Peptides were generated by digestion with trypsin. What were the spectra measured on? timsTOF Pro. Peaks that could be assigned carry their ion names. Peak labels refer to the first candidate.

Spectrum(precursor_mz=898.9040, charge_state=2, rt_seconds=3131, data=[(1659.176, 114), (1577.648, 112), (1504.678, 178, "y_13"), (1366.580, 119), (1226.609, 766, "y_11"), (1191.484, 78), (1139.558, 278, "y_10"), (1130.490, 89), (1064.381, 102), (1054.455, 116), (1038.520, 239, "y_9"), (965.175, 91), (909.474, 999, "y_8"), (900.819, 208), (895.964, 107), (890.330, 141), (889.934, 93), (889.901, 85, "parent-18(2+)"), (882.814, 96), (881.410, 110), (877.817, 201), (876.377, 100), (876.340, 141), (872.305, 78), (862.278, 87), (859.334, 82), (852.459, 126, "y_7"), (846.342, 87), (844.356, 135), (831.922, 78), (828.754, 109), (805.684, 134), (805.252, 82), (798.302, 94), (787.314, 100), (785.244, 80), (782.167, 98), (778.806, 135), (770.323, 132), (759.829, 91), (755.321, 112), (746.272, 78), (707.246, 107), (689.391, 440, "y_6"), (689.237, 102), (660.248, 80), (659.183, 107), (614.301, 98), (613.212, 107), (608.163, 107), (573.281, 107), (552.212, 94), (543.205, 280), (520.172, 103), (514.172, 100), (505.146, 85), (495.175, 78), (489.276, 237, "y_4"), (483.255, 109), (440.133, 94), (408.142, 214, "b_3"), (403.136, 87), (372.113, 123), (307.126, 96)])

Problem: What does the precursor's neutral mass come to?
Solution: That works out to 1795.793 Da: (m/z − 1.00728) × 2.

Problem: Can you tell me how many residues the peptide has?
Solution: Residue count: 15.

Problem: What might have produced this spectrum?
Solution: YEDYSTEGYTVLNSR 99%

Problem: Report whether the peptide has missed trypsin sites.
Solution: No missed sites.